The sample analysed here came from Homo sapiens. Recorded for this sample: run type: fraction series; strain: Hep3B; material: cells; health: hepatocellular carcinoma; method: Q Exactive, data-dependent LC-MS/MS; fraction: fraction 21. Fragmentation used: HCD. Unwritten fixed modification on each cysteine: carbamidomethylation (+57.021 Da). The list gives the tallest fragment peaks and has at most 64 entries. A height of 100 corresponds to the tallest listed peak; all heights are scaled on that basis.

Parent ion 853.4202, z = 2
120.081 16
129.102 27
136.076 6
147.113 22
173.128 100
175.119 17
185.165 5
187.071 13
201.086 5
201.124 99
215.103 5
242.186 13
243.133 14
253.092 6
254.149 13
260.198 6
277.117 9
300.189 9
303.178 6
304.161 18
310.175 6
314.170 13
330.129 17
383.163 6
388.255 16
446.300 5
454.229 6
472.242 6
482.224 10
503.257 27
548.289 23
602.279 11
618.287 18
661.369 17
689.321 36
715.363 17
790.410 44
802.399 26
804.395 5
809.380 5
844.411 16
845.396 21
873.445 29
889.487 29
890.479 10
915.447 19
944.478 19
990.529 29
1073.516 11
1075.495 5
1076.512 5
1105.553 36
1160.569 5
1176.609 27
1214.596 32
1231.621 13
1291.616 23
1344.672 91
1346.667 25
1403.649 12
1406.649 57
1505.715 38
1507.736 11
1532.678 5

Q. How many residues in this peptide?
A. A total of 16 residues.

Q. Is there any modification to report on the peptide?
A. The answer is no.

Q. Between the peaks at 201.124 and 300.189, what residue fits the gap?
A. The gap comes to 99.065. The residue that fits is valine (V), residue mass 99.068.

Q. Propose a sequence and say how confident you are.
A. TVVDDADTVELCGALK
Match confidence: 0.99
Also possible: none close

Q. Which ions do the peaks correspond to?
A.
a2	173.128
b2	201.124
y13	1406.649
y7	790.410
y14	1505.715
y10	1105.553
y9	990.529
y8	889.487
y1-H2O	129.102
y11	1176.609
y5	548.289
y12	1291.616
y1	147.113
y6	661.369
VDD internal	330.129
precursor-H2O^2	844.411
y4	388.255
EL internal	243.133
VVD internal	314.170
y2-H2O	242.186
DA internal	187.071
b3	300.189
y2	260.198
VD internal	215.103

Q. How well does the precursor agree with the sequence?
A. The mass error is +1.1 ppm, as the calculated m/z is 853.4193.

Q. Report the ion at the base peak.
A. The peak at m/z 173.128 is a2: the first 2 residues (TV), charge 1+, minus CO.

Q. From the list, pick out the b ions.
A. b2 and b3.

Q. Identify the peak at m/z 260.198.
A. m/z 260.198 is y2: the last 2 residues (LK), charge 1+.